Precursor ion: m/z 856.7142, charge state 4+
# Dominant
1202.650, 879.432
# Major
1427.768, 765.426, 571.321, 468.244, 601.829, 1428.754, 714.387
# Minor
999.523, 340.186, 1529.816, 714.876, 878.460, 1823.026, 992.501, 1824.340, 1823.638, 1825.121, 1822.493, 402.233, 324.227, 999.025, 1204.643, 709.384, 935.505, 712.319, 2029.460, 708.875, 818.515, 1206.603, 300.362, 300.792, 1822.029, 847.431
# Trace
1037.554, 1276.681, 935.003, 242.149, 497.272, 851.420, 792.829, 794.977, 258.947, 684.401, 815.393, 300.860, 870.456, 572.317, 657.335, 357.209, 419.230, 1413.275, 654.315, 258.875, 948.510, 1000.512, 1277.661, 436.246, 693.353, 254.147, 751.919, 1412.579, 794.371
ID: GPVGGSDAAPQRLPLLPELQPQPLLPQHDSPAK (confidence 0.90)
Mods: none
Chemical formula: C153H247N43O46
Calculated monoisotopic mass: 3422.8310 Da
Share of listed intensity explained: 54%
Cleavages seen: 13 of 32
Source protein: Pantothenate kinase 1 (PANK1, Q8TE04)
Position in protein: 186-218
Protein's organism: Homo sapiens
Neutral mass: 3422.828 Da
Order not fixed by the main ion series: G1-V3, G4-A9, P10-L13, P14-L15, P17-E18, P21-Q22, P23-L24, P26-Q27, H28-D29, S30-K33
What each peak is:
402.233,y4
654.315,y6
879.432,y8
992.501,y9
1202.650,y11
601.829,y11^2+
1427.768,y13
714.387,y13^2+
254.147,b3
712.319,b9
1206.603,b13
708.875,b15^2+
1529.816,b16
765.426,b16^2+
878.460,b18^2+
935.003,b19^2+
999.025,b20^2+
657.335,y12-17^2+
242.149,int LQ
324.227,int LPL
340.186,int LPE
693.353,int PELQPQ
935.505,b19^2+ 13C
999.523,b20^2+ 13C

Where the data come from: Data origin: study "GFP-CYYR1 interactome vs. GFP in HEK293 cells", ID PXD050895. Sample: Homo sapiens. The sample: strain: HEK293; material: cell lysate; extract: GFP-Trap affinity pull-down. Enzymatic digestion was performed using trypsin. Mass spectrometer: Q Exactive HF-X. Fragmentation method: HCD.